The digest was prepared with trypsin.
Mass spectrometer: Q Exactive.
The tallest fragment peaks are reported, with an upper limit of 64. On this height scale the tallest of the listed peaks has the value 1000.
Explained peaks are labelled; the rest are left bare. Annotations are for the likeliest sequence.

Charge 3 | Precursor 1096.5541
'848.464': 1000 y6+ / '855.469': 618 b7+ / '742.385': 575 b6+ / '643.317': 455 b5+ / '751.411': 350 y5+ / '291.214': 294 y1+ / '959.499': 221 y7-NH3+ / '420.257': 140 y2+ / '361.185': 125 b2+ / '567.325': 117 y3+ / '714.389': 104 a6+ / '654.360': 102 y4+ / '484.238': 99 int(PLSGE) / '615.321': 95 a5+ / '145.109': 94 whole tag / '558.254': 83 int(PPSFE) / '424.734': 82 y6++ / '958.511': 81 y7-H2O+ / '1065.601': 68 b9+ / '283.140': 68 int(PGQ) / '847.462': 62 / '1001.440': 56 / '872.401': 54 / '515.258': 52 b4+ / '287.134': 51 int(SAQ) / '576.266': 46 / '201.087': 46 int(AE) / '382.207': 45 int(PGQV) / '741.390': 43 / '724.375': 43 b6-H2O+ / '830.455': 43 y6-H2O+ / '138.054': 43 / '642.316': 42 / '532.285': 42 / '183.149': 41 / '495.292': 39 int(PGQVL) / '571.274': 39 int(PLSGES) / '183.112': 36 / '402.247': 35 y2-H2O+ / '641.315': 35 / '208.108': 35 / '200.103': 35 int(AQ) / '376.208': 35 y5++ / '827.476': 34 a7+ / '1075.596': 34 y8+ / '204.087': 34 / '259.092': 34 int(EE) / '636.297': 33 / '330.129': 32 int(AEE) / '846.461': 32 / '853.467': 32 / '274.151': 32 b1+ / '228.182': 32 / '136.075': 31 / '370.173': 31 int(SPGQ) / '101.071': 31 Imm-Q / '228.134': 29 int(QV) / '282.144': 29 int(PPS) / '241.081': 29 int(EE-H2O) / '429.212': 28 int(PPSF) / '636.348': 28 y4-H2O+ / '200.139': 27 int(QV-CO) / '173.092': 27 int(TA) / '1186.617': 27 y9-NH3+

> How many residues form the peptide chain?
The peptide has 29 residues.

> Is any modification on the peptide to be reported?
Yes, the peptide has an iTRAQ 4-plex tag on the N-terminus and an iTRAQ 4-plex tag on K29.

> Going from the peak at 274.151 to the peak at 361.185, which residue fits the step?
The gap is 87.034, which matches serine (S), residue mass 87.032.

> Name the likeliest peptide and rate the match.
[+144.1021]-ESPGQVLPLSGESTAEEASAQVQPPSFEK[+144.1021] - 0.99

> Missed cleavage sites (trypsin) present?
Zero missed sites.